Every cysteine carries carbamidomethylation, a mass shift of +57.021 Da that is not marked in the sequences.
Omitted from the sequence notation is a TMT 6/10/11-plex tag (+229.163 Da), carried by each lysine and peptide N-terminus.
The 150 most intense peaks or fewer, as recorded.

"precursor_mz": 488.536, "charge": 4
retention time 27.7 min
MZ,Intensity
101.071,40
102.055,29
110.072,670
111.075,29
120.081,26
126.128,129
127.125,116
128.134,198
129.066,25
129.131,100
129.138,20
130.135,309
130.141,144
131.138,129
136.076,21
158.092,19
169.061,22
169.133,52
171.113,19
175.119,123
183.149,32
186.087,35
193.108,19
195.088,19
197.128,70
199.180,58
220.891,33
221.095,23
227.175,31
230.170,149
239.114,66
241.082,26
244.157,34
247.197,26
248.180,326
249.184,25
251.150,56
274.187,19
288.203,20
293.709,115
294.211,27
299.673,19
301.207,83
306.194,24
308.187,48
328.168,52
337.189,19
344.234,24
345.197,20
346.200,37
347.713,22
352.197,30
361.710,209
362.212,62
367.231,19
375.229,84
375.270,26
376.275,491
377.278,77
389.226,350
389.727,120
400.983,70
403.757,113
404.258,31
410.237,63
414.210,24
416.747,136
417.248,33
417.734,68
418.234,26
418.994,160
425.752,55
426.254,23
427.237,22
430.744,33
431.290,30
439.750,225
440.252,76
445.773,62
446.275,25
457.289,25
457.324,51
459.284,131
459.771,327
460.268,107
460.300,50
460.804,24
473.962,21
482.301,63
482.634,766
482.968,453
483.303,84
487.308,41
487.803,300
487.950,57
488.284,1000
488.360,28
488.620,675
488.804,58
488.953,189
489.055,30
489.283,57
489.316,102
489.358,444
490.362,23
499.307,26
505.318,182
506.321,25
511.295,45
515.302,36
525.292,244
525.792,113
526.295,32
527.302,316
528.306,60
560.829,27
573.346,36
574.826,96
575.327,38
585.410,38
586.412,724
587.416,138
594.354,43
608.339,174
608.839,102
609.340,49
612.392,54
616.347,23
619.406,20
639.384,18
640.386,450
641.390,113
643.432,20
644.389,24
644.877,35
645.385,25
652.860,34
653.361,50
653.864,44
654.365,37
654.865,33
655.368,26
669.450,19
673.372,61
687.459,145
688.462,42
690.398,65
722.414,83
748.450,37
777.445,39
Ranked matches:
- VQHQPVMVIGQEK (0.99)
PTMs: only the fixed ones | Chemical formula: C81[13C]8H149N21[15N]2O23S | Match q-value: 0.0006 | Organism: Oceanidesulfovibrio marinus | Measured neutral mass: 1950.115 Da | Residues the ladder does not order: V1-H3, G10-Q11
Interpreted peaks:
ion	m/z
y1	376.28
y2	505.32
y4	690.40
b3	594.35
b4	722.41
b4^2	361.71
b5^2	410.24
b6^2	459.77
b7^2	525.29
b8^2	574.83
y2-H2O	487.31
y2-H2O^2	244.16
y3-NH3	616.35
y3-H2O^2	308.19
y4-NH3	673.37
y4-NH3^2	337.19
internal PVM	328.17
internal PVMV	427.24
immonium Q	101.07
immonium E	102.06
immonium H	110.07
tag ion	230.17
tag reporter	126.13
tag reporter	127.13
tag reporter	128.13
tag reporter	129.13
tag reporter	129.14
tag reporter	130.14
tag reporter	130.14
tag reporter	131.14
immonium H+i	111.08
b4^2+i	362.21
y1+i	377.28
y2+i	506.32
b7^2+i	525.79
b7^2+2i	526.30
b8^2+i	575.33
Likely co-fragmented peptide: APEIHTPLK [z=3] - y2 489.36, b3 527.30, y3 586.41, b4 640.39, y4 687.46, b5 777.45

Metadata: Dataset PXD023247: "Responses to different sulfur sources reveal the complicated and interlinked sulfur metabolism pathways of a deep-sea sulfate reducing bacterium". Taxonomy: Oceanidesulfovibrio marinus. Recorded for this sample: run type: fraction series; strain: CS1; material: cells. The protein sample was treated with trypsin for digestion. Peptides were fragmented with HCD and the spectra were recorded on Q Exactive Plus.